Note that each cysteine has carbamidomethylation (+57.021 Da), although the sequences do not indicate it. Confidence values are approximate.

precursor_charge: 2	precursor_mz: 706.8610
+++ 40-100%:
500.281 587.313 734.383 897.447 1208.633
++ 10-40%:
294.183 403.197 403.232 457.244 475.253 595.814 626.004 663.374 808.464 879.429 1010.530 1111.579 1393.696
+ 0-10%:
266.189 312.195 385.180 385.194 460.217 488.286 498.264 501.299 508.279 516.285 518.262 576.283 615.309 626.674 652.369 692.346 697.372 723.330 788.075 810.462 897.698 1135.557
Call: unknown

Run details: Digested with trypsin. Instrument of acquisition: timsTOF Pro.